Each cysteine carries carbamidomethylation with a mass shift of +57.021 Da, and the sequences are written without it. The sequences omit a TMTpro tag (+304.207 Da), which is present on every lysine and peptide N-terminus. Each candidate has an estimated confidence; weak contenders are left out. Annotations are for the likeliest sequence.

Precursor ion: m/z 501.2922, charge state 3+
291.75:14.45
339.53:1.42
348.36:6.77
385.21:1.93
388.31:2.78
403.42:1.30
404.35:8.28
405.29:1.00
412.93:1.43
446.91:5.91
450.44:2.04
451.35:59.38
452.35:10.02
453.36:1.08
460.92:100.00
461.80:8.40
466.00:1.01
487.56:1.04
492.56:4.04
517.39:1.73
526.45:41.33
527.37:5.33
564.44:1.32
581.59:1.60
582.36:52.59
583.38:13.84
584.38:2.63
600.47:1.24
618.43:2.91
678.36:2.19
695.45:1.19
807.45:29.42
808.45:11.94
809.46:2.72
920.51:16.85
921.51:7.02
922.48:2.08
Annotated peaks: y2(2+) at 291.75, y3(2+) at 348.36, b4(2+) at 404.35, y1 at 451.35, y1 13C at 452.35, b5(2+) at 460.92, b6(2+) at 526.45, y2 at 582.36, y2 13C at 583.38, b3 at 678.36, b4 at 807.45, b4 13C at 808.45, b5 at 920.51, b5 13C at 921.51
Peptide matches:
* MLEEIMK [very strong]
Theoretical neutral mass: 1500.8541 Da
Intensity explained: 87%
Protein's organism: Homo sapiens
Neutral mass: 1500.855 Da
Order not fixed by the main ion series: M1-E3

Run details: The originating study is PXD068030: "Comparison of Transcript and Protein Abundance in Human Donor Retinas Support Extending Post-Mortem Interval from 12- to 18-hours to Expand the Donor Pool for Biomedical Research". Material from Homo sapiens was analysed. The sample: material: retina (macular punch inferior to fovea); mixed in multiplex: post-mortem interval 12 h and 18 h, 7 donors; fraction: high pH fraction 29% acetonitrile. The digestion used trypsin. The peptide ions were fragmented by CID; the mass spectrometer was Orbitrap Eclipse. Fragment m/z values are accurate only to about 0.5.